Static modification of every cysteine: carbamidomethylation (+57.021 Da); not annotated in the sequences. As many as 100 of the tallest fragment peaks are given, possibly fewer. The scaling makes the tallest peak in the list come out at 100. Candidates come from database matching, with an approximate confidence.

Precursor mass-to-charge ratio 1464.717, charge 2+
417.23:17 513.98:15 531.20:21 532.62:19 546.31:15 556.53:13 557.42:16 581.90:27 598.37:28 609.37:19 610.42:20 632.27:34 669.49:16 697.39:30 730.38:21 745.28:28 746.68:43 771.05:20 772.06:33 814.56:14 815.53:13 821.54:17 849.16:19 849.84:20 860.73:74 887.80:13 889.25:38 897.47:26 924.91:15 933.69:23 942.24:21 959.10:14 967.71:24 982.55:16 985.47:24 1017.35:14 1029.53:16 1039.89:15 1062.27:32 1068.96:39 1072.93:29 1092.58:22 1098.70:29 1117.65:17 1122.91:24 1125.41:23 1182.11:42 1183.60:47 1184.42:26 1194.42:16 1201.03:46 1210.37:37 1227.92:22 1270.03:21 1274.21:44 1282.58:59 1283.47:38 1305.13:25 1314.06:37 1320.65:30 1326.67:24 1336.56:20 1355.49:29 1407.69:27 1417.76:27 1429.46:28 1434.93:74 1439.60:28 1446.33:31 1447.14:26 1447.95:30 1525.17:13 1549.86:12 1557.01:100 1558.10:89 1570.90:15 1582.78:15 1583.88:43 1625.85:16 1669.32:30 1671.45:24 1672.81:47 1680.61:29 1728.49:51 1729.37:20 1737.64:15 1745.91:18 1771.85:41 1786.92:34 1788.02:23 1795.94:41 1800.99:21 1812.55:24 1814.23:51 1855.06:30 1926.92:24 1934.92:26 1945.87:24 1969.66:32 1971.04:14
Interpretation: unknown
Observed mass: 2927.419 Da

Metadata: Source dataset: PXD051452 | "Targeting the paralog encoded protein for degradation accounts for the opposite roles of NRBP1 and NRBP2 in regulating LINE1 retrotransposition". The origin of the sample is Homo sapiens. Recorded for this sample: strain: MCF-7; material: cells; extract: immunoprecipitate, in-gel trypsin digest. Digest: trypsin. Fragment masses are of low resolution, good to about 0.5 m/z.